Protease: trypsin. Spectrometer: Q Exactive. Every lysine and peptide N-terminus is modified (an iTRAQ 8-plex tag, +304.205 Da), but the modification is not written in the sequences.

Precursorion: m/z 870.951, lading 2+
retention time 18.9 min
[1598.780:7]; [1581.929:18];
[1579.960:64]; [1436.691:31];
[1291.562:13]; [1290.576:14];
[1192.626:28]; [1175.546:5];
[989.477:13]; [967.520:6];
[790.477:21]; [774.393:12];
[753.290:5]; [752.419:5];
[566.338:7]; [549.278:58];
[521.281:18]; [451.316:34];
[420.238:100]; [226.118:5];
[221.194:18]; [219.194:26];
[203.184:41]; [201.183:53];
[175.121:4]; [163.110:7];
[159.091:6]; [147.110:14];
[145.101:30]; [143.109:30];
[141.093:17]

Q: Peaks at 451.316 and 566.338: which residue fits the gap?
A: Difference 115.022, in line with aspartate (D) (residue mass 115.027).

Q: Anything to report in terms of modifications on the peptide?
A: No modifications to list.

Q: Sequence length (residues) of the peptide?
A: A total of 9 residues.

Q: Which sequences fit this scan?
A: DEPQSQWDK - confident

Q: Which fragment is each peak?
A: 159.091 = imm(W) | 226.118 = internal PQ | 420.238 = b1 | 451.316 = y1 | 521.281 = a2 | 549.278 = b2 | 566.338 = y2 | 752.419 = y3 | 774.393 = b4 | 967.520 = y5 | 989.477 = b6 | 1175.546 = b7 | 1192.626 = y7 | 1290.576 = b8